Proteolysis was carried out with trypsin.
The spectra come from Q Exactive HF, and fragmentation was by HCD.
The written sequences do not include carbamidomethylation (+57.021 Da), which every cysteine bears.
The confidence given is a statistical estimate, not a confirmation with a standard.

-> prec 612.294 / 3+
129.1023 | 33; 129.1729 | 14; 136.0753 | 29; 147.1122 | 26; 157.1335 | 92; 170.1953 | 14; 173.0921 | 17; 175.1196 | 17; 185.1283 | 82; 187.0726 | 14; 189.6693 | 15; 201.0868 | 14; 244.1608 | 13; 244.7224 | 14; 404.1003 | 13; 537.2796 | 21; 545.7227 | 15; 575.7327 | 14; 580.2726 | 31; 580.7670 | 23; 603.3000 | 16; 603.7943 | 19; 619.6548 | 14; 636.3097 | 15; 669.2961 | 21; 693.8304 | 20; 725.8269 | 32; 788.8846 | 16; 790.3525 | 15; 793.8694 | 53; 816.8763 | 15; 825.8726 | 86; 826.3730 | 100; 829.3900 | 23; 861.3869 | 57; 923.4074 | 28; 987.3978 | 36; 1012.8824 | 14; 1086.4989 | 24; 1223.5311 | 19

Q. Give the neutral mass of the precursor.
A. It is 1833.860 Da, since (m/z − 1.00728) × 3 gives that value.

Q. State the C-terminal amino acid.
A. It is lysine (K).

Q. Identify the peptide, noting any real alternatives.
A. LAAELNHVQESM(ox)EGYK
Estimated confidence: high, 99%
Alternatives: none

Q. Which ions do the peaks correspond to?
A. 129.1023 = y1-H2O; 136.0753 = imm(Y); 147.1122 = y1; 157.1335 = a2; 173.0921 = int. AE-CO; 185.1283 = b2; 187.0726 = int. EG; 201.0868 = int. AE; 669.2961 = y11²⁺; 693.8304 = y12-CH4SO²⁺; 725.8269 = y12²⁺; 790.3525 = y13²⁺; 793.8694 = y14-CH4SO²⁺; 816.8763 = y14-H2O²⁺; 825.8726 = y14²⁺; 826.3730 = y14²⁺ isotope; 829.3900 = y15-CH4SO²⁺; 861.3869 = y15²⁺; 923.4074 = y8-CH4SO; 987.3978 = y8; 1223.5311 = y10